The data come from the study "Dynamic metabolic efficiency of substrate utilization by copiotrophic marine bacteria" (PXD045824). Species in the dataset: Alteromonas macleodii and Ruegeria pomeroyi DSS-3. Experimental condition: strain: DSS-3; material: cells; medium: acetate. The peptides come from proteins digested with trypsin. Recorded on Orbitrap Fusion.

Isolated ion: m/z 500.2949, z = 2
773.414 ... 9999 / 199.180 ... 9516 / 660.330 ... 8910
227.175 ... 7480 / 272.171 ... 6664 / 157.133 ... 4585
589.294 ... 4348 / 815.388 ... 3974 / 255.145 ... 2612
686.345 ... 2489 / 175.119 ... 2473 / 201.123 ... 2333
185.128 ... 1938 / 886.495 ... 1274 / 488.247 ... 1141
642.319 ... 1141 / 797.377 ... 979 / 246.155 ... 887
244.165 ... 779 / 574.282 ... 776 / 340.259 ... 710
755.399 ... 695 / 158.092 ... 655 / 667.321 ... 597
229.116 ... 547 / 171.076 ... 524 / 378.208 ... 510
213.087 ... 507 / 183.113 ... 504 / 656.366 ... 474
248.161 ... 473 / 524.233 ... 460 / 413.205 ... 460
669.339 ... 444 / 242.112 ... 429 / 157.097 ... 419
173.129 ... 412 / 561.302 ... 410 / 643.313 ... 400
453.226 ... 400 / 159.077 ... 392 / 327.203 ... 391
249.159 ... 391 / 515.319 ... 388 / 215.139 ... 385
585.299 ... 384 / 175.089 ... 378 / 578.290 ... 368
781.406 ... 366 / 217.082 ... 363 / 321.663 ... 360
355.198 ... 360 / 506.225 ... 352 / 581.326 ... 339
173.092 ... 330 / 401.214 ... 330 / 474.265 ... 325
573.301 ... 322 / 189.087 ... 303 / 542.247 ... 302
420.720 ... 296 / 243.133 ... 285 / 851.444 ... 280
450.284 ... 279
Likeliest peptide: ILIATSEPR (confidence 99%)
Formula: C44H78N12O14
Theoretical neutral mass: 998.5760 Da
Mass error: -0.8 ppm
Matched intensity: 72%
Cleavages seen: 8 of 8
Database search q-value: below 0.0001
Source protein: Uncharacterized protein (SPOA0123, Q5LLA3)
Taxon: Ruegeria pomeroyi
Observed mass: 998.575 Da
Residues whose order the peaks leave open: none
Peak identities:
773.414 ... 9999 <y_7> / 199.180 ... 9516 <a_2> / 660.330 ... 8910 <y_6>
227.175 ... 7480 <b_2> / 272.171 ... 6664 <y_2> / 157.133 ... 4585 <internal IA-CO>
589.294 ... 4348 <y_5> / 815.388 ... 3974 <?> / 255.145 ... 2612 <y_2-NH3>
686.345 ... 2489 <?> / 175.119 ... 2473 <y_1> / 201.123 ... 2333 <?>
185.128 ... 1938 <internal IA> / 886.495 ... 1274 <y_8> / 488.247 ... 1141 <y_4>
642.319 ... 1141 <y_6-H2O> / 797.377 ... 979 <?> / 246.155 ... 887 <?>
244.165 ... 779 <?> / 574.282 ... 776 <?> / 340.259 ... 710 <b_3>
755.399 ... 695 <y_7-H2O> / 158.092 ... 655 <y_1-NH3> / 667.321 ... 597 <?>
229.116 ... 547 <?> / 171.076 ... 524 <internal TS-H2O> / 378.208 ... 510 <y_7-H2O++>
213.087 ... 507 <?> / 183.113 ... 504 <?> / 656.366 ... 474 <?>
248.161 ... 473 <?> / 524.233 ... 460 <?> / 413.205 ... 460 <?>
669.339 ... 444 <?> / 242.112 ... 429 <?> / 157.097 ... 419 <?>
173.129 ... 412 <?> / 561.302 ... 410 <?> / 643.313 ... 400 <?>
453.226 ... 400 <?> / 159.077 ... 392 <?> / 327.203 ... 391 <?>
249.159 ... 391 <?> / 515.319 ... 388 <?> / 215.139 ... 385 <?>
585.299 ... 384 <?> / 175.089 ... 378 <?> / 578.290 ... 368 <?>
781.406 ... 366 <?> / 217.082 ... 363 <internal SE> / 321.663 ... 360 <y_6-H2O++>
355.198 ... 360 <?> / 506.225 ... 352 <?> / 581.326 ... 339 <?>
173.092 ... 330 <internal AT> / 401.214 ... 330 <y_3> / 474.265 ... 325 <?>
573.301 ... 322 <?> / 189.087 ... 303 <internal TS> / 542.247 ... 302 <?>
420.720 ... 296 <?> / 243.133 ... 285 <?> / 851.444 ... 280 <?>
450.284 ... 279 <?>